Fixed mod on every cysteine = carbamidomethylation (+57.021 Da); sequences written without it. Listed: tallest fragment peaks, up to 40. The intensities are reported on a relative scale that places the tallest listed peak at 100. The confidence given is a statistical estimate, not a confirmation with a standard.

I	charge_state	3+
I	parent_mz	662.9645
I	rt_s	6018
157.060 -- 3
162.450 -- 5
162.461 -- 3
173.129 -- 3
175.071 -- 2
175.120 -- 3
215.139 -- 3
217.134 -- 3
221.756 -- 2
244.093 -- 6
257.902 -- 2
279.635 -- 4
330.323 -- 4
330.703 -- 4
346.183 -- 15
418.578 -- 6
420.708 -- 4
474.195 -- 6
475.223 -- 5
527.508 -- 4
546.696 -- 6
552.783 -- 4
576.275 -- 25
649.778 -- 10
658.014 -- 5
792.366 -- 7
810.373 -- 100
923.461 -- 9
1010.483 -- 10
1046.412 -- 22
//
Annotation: 157.060 b2-H2O; 175.071 b2; 175.120 y1; 244.093 b3-H2O; 279.635 y5-H2O 2+; 346.183 y3; 474.195 internal PFND; 475.223 y4; 576.275 y5; 792.366 y7-H2O; 810.373 y7; 923.461 y8; 1010.483 y9; 1046.412 b11-H2O
Plausible peptides:
* SSSNPFNDGASLFSTEGNR 90%
Calculated mass: 1985.8715 Da; Mass error: +0.1 ppm; Explained intensity: 76%; Backbone bonds with an ion: 8 of 18; Neutral mass: 1985.872 Da; Residues the ladder does not order: S3-A10, F13-S14, G17-N18

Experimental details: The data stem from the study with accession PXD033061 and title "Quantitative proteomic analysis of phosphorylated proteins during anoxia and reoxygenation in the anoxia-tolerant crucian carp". The biological source of the sample is Carassius carassius. Sample conditions: material: brain; extract: phosphopeptides (TiO2 enrichment). The proteins were cleaved with trypsin. Which instrument? Q Exactive.